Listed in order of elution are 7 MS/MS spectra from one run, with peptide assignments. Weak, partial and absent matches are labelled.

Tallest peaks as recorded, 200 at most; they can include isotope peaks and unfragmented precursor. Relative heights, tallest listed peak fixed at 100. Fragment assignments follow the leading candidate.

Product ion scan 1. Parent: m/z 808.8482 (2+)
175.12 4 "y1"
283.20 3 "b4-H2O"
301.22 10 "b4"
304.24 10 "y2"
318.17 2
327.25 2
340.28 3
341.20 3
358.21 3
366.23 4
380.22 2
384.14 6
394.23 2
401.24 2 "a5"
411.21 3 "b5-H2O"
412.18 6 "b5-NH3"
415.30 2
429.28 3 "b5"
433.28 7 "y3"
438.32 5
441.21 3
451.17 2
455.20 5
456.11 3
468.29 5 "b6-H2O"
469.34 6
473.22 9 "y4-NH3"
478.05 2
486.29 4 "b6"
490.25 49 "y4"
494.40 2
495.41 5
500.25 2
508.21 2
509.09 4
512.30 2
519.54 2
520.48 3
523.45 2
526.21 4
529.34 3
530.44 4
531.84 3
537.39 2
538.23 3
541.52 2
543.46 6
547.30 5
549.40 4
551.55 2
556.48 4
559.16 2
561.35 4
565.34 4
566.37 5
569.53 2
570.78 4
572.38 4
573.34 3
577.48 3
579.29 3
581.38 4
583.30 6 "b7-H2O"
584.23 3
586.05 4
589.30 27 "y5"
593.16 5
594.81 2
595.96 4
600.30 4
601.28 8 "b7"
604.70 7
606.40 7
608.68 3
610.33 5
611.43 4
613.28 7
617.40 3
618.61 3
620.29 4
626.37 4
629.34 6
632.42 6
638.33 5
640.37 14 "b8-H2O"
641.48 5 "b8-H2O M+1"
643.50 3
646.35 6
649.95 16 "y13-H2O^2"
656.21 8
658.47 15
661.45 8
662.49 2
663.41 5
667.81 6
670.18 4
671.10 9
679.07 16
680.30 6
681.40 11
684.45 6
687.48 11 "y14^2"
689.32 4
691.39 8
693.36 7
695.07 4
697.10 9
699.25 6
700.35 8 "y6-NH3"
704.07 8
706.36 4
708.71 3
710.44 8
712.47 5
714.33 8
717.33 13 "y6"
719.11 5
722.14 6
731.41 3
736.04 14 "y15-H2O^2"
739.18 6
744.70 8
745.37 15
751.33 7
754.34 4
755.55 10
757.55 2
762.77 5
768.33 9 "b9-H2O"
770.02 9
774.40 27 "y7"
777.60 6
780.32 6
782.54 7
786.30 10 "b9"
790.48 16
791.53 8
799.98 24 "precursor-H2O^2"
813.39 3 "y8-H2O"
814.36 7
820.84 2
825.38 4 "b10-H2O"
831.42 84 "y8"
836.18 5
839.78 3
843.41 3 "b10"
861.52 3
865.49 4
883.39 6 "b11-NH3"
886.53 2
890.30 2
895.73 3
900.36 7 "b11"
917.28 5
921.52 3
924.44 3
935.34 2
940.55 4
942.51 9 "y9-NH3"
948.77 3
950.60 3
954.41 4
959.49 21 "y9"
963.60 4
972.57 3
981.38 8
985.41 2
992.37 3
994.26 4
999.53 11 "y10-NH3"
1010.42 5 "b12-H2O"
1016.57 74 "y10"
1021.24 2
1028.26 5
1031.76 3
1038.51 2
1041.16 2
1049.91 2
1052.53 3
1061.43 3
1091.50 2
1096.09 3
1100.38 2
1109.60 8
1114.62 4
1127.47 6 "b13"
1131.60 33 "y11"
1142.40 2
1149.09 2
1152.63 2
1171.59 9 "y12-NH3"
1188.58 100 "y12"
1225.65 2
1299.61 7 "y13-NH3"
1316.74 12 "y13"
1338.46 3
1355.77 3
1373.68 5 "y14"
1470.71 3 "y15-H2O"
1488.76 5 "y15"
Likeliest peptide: GAN[Deamidated]GQGDGQGGQVGEER 0.95
Residues whose order the peaks leave open: G1-A2

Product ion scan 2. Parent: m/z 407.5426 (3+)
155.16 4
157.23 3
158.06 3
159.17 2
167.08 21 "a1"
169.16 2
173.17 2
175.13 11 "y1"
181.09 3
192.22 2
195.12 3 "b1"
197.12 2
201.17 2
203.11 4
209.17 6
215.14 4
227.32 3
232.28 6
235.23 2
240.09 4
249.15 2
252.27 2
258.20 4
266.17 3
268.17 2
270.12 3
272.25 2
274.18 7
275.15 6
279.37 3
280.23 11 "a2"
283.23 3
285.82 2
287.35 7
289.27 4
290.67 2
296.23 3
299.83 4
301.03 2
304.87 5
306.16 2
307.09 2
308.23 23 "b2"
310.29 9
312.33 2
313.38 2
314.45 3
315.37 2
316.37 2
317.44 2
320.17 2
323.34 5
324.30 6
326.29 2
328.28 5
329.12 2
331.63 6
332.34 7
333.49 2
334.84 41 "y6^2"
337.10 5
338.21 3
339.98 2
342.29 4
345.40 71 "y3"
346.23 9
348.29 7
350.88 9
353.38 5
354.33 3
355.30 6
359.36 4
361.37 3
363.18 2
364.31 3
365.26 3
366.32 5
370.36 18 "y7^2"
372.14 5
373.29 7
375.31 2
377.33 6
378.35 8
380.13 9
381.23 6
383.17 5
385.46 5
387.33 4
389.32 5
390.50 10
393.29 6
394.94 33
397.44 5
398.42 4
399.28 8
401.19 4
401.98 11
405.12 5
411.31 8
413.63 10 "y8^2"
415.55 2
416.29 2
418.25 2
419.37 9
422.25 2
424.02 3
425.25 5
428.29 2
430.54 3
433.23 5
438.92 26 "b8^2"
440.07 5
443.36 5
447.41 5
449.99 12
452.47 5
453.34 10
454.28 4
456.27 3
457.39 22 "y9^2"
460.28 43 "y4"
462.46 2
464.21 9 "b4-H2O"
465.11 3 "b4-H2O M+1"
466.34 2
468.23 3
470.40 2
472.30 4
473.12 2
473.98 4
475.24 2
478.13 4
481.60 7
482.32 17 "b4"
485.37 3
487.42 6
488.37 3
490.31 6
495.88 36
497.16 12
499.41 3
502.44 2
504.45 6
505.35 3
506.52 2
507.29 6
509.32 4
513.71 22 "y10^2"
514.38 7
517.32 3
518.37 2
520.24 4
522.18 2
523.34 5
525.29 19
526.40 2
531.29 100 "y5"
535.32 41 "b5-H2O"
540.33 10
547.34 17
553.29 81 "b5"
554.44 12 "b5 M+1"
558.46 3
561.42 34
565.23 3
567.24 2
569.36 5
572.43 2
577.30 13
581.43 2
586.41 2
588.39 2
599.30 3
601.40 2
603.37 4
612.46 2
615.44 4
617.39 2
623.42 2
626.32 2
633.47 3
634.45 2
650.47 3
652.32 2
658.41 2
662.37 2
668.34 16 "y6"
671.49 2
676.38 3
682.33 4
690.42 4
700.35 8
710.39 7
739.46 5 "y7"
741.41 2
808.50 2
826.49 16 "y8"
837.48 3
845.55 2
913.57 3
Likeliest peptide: [Carbamidomethyl]-HLSSAHADLGR 0.60; alternatively H[Carbamidomethyl]LSSAHADLGR 0.15
The fragments leave the site open.

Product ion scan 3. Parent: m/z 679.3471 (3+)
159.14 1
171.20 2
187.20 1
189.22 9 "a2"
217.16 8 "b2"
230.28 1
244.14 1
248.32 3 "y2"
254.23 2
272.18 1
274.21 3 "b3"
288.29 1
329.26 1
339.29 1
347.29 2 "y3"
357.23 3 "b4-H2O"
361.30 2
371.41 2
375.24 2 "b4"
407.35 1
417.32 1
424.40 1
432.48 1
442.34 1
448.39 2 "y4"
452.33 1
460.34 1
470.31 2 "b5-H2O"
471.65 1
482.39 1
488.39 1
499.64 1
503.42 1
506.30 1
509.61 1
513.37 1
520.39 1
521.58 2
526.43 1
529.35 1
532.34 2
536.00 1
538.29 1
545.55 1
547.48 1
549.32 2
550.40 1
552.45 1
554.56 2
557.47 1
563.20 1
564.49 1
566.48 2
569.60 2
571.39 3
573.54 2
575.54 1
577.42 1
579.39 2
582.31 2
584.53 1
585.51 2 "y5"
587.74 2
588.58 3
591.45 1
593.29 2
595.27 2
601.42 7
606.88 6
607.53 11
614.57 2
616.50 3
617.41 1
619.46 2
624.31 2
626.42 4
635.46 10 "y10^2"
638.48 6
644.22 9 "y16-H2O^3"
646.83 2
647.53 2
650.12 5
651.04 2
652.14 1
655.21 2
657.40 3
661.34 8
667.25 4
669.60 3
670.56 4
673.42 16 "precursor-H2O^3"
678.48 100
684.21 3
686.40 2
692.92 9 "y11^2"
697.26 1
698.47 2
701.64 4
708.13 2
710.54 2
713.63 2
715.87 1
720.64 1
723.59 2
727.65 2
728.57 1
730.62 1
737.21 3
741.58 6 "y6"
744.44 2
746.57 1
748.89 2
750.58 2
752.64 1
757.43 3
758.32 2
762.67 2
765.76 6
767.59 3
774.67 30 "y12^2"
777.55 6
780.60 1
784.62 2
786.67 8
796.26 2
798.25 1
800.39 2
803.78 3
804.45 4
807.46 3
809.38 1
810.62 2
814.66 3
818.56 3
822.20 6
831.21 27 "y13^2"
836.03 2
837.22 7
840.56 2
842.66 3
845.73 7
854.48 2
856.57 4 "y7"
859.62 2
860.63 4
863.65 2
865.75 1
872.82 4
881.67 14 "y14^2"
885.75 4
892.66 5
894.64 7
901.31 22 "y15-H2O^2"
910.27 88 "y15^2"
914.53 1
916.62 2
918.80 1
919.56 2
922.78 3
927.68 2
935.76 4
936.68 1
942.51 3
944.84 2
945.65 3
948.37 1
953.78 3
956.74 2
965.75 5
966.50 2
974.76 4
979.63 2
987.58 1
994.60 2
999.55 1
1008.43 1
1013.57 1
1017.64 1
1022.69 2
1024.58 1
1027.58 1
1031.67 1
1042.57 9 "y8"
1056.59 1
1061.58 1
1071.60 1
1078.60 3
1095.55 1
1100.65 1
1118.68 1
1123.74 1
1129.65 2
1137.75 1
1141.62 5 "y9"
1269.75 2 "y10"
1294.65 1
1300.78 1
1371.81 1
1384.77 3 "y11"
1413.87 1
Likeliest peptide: SEGTLYDKVWDRHTVTK as its M+1 isotope 0.99
Residues whose order the peaks leave open: S1-E2, T16-K17

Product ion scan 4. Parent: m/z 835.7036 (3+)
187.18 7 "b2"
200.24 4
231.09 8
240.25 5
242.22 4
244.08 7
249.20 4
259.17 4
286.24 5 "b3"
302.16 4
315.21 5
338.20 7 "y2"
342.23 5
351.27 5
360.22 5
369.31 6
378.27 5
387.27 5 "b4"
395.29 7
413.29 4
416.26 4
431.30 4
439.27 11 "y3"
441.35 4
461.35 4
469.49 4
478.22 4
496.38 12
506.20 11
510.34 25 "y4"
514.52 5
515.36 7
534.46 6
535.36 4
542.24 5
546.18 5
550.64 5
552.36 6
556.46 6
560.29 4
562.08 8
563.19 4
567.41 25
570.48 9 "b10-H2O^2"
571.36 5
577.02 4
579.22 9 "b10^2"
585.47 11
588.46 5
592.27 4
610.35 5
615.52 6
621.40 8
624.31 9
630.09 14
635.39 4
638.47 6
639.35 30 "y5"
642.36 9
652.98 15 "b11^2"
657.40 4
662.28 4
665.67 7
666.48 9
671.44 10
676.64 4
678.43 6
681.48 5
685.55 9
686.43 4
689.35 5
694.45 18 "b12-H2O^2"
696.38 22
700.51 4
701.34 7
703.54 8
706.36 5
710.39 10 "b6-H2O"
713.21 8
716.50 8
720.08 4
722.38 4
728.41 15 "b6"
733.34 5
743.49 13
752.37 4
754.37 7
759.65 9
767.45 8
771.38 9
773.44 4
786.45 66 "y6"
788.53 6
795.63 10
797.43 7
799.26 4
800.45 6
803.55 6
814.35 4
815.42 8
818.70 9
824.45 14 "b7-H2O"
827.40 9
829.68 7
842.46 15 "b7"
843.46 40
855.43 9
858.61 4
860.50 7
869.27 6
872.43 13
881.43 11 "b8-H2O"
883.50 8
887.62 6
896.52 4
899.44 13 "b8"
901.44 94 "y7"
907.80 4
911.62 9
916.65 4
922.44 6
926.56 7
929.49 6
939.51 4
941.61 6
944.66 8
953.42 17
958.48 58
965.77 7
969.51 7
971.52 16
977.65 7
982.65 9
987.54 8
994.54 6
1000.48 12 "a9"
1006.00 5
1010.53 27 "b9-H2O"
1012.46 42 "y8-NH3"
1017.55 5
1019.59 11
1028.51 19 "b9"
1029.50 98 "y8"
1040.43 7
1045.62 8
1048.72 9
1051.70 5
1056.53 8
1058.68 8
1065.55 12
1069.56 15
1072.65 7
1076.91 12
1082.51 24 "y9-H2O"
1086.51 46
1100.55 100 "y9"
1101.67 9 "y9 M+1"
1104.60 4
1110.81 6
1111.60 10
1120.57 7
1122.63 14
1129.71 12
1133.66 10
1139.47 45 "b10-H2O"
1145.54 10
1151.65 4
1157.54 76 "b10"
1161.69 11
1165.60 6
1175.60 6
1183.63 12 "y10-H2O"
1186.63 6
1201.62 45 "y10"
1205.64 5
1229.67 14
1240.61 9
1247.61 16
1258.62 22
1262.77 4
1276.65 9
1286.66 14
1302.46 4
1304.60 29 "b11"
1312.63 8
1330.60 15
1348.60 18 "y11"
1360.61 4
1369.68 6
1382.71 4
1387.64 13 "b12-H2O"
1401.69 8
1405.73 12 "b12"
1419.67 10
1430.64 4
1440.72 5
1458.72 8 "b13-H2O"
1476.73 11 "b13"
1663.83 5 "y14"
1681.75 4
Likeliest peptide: EGVTFH[Carbamidomethyl]NGEEFTAQDFEATYR 0.60; alternatively E[Carbamidomethyl]GVTFHNGEEFTAQDFEATYR 0.05
The fragments leave the site open.

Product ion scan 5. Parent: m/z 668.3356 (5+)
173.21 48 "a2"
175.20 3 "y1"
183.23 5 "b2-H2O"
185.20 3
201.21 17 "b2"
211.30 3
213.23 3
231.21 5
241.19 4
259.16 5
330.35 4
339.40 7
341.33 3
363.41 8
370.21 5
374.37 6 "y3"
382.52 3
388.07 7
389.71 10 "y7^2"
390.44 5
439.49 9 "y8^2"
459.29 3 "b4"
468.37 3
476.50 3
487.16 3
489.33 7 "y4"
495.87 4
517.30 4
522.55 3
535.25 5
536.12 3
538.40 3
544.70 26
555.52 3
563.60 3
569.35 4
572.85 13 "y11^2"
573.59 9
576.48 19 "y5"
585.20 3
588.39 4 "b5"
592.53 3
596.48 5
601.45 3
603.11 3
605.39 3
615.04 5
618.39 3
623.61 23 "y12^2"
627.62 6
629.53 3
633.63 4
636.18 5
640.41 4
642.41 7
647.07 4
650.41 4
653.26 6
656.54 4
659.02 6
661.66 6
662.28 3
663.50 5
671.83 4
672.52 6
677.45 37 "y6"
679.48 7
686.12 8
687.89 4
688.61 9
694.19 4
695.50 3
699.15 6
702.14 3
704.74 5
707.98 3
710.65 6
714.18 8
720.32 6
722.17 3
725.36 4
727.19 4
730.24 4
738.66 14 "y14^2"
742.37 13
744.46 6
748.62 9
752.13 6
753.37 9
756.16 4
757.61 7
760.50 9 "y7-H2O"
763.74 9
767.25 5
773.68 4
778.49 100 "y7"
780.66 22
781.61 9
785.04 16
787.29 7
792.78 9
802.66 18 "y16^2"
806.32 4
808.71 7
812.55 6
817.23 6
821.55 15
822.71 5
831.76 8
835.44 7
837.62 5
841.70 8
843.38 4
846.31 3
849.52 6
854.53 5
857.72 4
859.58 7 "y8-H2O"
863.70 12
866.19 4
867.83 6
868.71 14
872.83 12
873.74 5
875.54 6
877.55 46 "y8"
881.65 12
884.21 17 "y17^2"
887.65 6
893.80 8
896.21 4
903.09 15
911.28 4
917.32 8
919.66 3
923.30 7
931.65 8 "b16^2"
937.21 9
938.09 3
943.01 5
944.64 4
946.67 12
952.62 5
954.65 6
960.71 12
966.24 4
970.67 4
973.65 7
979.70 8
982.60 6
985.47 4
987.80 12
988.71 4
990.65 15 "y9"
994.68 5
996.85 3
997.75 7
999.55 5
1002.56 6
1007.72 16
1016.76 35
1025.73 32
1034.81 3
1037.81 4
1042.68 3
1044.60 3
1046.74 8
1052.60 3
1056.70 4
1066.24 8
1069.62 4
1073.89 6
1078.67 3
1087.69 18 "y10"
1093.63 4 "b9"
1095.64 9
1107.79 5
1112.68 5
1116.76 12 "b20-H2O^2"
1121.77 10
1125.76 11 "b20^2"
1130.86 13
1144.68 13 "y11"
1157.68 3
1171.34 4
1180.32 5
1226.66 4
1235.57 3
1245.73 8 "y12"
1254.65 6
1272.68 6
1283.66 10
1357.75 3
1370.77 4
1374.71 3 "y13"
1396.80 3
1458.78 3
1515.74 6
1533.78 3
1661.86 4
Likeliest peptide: TVEEEFGWDLKHVYGATETGPLVTTSDAKR as its M+1 isotope 0.99
Residues whose order the peaks leave open: T1-V2, F6-D9, L10-V13, G15-A16, A28-K29

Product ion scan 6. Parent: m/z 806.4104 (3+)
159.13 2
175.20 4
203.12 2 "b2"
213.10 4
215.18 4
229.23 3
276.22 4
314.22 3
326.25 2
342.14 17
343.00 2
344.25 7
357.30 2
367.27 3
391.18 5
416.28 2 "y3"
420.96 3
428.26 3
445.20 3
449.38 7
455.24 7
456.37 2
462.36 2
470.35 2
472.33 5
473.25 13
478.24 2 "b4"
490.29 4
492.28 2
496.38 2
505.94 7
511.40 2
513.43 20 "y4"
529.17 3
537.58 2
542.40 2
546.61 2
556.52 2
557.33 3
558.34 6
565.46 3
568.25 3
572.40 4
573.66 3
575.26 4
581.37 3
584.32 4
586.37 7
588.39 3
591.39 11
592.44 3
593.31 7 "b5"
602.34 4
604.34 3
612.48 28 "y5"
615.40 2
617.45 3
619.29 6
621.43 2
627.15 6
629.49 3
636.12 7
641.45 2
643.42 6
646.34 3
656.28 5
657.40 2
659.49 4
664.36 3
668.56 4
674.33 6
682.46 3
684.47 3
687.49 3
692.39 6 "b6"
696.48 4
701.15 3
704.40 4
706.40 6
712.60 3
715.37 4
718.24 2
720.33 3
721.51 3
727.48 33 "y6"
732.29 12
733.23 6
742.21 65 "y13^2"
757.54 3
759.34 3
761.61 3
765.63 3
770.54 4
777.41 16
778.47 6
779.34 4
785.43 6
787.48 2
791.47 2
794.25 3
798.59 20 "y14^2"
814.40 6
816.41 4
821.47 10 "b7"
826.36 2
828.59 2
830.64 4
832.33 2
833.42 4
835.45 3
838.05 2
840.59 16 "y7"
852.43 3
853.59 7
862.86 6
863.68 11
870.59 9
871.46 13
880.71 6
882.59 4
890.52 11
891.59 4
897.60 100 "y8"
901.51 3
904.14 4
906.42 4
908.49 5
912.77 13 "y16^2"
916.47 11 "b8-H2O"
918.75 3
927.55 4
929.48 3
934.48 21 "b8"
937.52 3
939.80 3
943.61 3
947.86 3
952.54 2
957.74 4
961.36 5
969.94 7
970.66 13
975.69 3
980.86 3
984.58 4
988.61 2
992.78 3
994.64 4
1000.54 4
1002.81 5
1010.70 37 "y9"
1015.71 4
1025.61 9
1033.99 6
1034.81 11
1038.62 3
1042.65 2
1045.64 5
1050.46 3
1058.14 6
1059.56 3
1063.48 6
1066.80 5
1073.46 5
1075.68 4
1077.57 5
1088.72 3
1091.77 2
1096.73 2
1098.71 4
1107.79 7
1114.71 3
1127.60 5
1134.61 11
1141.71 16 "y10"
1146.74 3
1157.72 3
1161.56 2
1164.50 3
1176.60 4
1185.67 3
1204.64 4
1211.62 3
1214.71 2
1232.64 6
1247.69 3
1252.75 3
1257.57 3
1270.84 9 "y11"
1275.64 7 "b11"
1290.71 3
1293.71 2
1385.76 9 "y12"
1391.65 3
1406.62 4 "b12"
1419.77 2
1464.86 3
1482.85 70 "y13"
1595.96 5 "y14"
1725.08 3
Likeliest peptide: TTM[Oxidation]QDVEIPDEMIGIDVPLKR as its M+1 isotope 0.99
Residues whose order the peaks leave open: M3-Q4, L19-R21

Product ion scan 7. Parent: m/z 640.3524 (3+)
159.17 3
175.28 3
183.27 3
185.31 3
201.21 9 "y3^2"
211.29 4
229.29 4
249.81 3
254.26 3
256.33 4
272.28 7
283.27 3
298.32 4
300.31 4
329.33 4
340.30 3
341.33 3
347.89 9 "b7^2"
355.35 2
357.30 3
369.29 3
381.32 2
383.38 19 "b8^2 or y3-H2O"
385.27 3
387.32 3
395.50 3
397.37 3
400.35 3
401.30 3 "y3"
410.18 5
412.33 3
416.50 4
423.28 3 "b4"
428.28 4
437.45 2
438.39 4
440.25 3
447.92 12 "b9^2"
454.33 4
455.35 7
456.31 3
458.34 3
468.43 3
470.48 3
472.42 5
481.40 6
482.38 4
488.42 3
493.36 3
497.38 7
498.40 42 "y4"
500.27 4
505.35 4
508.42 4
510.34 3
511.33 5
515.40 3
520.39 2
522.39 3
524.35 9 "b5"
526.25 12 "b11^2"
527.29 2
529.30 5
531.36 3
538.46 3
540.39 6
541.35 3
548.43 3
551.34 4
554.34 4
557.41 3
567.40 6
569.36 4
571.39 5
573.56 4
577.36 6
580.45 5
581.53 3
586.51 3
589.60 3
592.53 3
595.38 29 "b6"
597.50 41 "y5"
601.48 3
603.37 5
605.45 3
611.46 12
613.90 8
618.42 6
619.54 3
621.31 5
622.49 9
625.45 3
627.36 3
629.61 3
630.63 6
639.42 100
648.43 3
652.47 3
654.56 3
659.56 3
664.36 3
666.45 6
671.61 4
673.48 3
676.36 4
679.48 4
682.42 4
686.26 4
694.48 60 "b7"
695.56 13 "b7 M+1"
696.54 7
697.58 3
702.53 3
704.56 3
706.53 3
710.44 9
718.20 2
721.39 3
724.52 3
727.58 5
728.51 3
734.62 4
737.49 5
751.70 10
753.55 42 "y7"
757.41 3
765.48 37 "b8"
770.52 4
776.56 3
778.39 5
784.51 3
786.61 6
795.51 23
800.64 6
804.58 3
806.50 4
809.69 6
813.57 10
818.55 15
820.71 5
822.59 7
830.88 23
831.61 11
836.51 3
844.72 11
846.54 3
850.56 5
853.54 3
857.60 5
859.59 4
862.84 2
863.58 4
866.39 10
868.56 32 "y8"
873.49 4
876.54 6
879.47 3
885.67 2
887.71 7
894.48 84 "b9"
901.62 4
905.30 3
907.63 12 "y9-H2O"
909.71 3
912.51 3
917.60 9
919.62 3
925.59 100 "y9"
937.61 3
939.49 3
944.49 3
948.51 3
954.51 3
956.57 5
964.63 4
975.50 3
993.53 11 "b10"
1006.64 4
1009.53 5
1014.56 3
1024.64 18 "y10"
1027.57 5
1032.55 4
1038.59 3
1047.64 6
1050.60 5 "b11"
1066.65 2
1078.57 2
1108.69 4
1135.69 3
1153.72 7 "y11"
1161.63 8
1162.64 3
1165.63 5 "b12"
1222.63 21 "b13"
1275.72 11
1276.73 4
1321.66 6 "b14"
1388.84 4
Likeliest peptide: HGIDTAVAEVGDGVVPLLR as its M+1 isotope 0.99
Residues whose order the peaks leave open: H1-D4, L17-R19

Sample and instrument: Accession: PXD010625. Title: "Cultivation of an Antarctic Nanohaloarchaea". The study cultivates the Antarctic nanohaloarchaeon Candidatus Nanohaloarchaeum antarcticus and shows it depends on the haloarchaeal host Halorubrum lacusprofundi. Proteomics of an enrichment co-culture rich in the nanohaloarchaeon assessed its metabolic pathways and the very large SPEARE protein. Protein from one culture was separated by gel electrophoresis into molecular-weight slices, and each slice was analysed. Recorded for this sample: run type: fraction series; organism: Candidatus Nanohaloarchaeum antarcticus with Halorubrum lacusprofundi (enrichment co-culture); material: cells (whole cell protein extract); extract: SDS-PAGE gel slice, in-gel trypsin digest; fraction: gel slice 52-95 kDa. Cleavage enzyme: trypsin. Recorded on Orbitrap Fusion Lumos. The fragment scans are low resolution (about ±0.5 m/z).